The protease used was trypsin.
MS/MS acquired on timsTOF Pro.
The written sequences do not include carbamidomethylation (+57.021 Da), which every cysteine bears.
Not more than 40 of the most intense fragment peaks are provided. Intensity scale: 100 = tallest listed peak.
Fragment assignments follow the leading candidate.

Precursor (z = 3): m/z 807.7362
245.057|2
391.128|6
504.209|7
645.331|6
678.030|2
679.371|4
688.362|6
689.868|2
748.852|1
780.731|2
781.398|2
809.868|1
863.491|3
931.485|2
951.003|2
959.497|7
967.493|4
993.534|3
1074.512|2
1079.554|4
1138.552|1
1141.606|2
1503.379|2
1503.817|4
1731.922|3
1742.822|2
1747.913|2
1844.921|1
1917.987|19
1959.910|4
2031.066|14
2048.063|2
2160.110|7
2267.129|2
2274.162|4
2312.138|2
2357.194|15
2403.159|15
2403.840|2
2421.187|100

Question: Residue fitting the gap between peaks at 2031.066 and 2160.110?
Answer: The spacing of 129.044 matches glutamate (E), whose residue mass is 129.043.

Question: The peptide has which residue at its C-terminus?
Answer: Lysine, K.

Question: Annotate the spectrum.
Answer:
679.371  y6+
863.491  y8+ +AI
1141.606  y10+ +FM
688.362  y12++ +PH
1503.817  y13+ +K
1731.922  y15+ +EV
1917.987  y17+ +GE
959.497  y17++
2031.066  y18+ +L
2160.110  y19+ +E
2274.162  y20+ +N
391.128  b3+ +M[+15.9949]NE
504.209  b4+ +L
1742.822  b15+
245.057  b2-NH3+
1959.910  b17-NH3+
2421.187  prec+

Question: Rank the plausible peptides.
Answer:
* M[+15.9949]NELGEEVKPHFMAIFSAVQK (99%)

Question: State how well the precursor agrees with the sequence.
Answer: Theory gives m/z 807.7362; the error is then 0.0 ppm.

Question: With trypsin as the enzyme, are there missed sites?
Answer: Missed cleavages: none.